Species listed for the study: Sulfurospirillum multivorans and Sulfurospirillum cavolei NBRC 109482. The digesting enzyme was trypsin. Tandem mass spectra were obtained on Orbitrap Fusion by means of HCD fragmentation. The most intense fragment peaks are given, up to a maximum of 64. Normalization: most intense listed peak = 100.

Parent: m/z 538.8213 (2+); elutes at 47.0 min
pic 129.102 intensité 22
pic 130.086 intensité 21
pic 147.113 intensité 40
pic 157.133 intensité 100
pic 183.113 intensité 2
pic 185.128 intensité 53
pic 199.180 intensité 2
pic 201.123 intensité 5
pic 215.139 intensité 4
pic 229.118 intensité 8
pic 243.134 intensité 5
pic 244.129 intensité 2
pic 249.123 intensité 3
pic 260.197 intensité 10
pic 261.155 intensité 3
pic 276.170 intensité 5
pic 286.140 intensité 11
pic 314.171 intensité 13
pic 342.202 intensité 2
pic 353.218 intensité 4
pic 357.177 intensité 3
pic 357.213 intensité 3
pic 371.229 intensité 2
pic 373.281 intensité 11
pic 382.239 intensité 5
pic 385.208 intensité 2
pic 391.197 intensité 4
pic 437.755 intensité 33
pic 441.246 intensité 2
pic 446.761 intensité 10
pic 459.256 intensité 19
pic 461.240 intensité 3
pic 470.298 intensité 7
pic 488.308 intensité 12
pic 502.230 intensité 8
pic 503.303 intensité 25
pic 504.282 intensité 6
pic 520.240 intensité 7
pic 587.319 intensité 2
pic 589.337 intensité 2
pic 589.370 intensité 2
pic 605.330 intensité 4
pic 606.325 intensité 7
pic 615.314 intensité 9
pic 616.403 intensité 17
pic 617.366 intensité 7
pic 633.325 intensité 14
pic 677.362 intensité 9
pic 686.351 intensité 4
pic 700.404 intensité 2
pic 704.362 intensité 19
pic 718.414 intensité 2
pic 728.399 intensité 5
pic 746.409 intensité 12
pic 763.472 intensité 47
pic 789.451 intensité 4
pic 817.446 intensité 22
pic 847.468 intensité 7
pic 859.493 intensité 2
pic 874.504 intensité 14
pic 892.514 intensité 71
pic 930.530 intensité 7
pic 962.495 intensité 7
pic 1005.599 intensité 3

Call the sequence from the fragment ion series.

Neutral mass 1075.628 Da (precursor m/z 538.8213, 2+).

We read the y series from the C-terminus, starting from water plus a proton (19.018):
y1 147.113: +128.095 = K
y2 260.197: +113.084 = L/I
y3 373.281: +113.084 = L/I
y4 488.308: +115.027 = D
y5 616.403: +128.095 = K
y6 763.472: +147.069 = F
y7 892.514: +129.042 = E
y8 1005.599: +113.085 = L/I
Taking the last y ion from MH+ leaves 71.04 = A

b series (read from the N-terminus; start 1.007, a proton):
b2 185.128: +184.121 = possibly A + L/I
b3 314.171: +129.043 = E
b4 461.240: +147.069 = F
b5 589.337: +128.097 = K
b6 704.362: +115.025 = D
b7 817.446: +113.084 = L/I
b8 930.530: +113.084 = L/I
Difference between MH+ less water and the last b ion: 128.09 = K

ALEFKDIIK matches; calculated mass 1075.628 Da. The ladders do not distinguish L from I.

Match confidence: secure, 99%
Ions assigned: y1-H2O+ 129.102, y1-NH3+ 130.086, y1+ 147.113, a2+ 157.133, b2+ 185.128, DI-CO internal 201.123, LE-CO internal 215.139, DI internal 229.118, LE internal 243.134, KD internal 244.129, y2+ 260.197, FK internal 276.170, b3+ 314.171, DII internal 342.202, KDI internal 357.213, y3+ 373.281, y6++ 382.239, FKD internal 391.197, y7-H2O++ 437.755, y7++ 446.761, b4+ 461.240, y4-H2O+ 470.298, y4+ 488.308, y8++ 503.303, FKDI internal 504.282, EFKD internal 520.240, b5+ 589.337, y5+ 616.403, b6-H2O+ 686.351, b6+ 704.362, y6+ 763.472, a7+ 789.451, b7+ 817.446, y7-H2O+ 874.504, y7+ 892.514, b8+ 930.530, y8+ 1005.599